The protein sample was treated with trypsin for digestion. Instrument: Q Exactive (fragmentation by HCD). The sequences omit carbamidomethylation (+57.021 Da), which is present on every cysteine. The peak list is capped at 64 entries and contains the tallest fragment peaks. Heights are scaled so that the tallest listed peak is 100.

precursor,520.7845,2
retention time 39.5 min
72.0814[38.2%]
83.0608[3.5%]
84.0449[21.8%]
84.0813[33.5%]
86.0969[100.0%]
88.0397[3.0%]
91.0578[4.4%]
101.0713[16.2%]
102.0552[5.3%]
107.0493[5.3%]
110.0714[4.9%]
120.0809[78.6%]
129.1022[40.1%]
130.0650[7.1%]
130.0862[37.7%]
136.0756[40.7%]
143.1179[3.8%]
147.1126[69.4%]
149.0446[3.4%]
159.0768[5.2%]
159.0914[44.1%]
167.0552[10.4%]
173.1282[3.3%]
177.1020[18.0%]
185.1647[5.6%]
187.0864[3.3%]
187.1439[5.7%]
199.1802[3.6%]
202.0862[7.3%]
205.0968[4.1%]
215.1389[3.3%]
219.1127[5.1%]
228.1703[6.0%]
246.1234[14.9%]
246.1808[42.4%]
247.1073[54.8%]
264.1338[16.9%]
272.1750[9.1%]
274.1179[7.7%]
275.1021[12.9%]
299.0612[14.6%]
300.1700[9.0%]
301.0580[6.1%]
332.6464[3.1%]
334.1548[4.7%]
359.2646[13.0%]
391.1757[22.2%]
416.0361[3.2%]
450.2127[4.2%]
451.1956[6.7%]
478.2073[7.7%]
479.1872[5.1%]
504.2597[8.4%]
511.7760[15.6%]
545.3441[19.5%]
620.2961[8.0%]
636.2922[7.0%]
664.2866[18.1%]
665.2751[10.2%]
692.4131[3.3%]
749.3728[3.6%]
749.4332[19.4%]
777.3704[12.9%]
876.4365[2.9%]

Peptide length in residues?
Residues: 8.

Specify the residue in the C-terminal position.
Lysine [K].

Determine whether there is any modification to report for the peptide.
No, nothing to report.

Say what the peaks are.
- Imm-V, 72.0814
- Imm-Q-NH3, 84.0449
- Imm-K-NH3, 84.0813
- Imm-L/I, 86.0969
- a1, 101.0713
- Imm-F, 120.0809
- y1-H2O, 129.1022
- y1-NH3, 130.0862
- Imm-Y, 136.0756
- y1, 147.1126
- Imm-W, 159.0914
- internal GF-CO, 177.1020
- internal GF, 205.0968
- y2-H2O, 228.1703
- y2, 246.1808
- a2, 264.1338
- internal WI-CO, 272.1750
- b2-H2O, 274.1179
- b2-NH3, 275.1021
- internal WI, 300.1700
- internal FW, 334.1548
- y3, 359.2646
- internal GFW, 391.1757
- b4-H2O, 478.2073
- b4-NH3, 479.1872
- internal GFWI, 504.2597
- p-H2O^2+, 511.7760
- y4, 545.3441
- b5-H2O, 664.2866
- b5-NH3, 665.2751
- y5, 692.4131
- y6, 749.4332
- b6-H2O, 777.3704
- b7-H2O, 876.4365

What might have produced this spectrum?
- QYGFWIVK, probability 99%

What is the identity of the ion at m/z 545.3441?
The identity of the m/z 545.3441 peak is y4: the last 4 residues (WIVK), charge 1+.

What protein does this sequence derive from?
GDP-mannose 4,6-dehydratase (gmd, C7G787), residues 157 to 164.

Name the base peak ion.
It is Imm-L/I at m/z 86.0969: the immonium ion of leucine or isoleucine.

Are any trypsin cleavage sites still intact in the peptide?
None.